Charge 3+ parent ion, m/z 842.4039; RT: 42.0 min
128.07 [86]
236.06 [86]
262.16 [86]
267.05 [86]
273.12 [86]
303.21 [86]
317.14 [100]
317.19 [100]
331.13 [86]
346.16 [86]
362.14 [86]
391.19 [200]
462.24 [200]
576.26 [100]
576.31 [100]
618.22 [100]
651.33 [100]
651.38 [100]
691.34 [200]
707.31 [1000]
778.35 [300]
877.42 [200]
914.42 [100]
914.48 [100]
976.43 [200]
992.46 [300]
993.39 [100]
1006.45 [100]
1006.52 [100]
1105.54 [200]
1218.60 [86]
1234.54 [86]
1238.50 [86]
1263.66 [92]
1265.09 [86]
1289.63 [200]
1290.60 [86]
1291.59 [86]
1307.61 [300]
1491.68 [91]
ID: EANLQGTFDPYAILDVAMNASER
How sure: 0.90
Elemental formula: C109H169N29O38S
Monoisotopic mass: 2524.1904 Da
Mass error: -0.2 ppm
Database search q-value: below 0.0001
Peaks accounted for: internal-NAS 273.12, y3 391.19, y6 707.31, y7 778.35, y8 877.42, b9 976.43, y9 992.46, y10 1105.54, y11 1218.60, y12 1289.63, b12 1307.61

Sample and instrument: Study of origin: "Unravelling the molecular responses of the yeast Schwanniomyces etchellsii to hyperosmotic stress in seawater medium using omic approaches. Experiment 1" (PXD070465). Recorded for this sample: organism: Schwanniomyces etchellsii; strain: CECT 11406; material: yeast cells. Digest: trypsin. Measurements were performed with TripleTOF 6600+ as the instrument.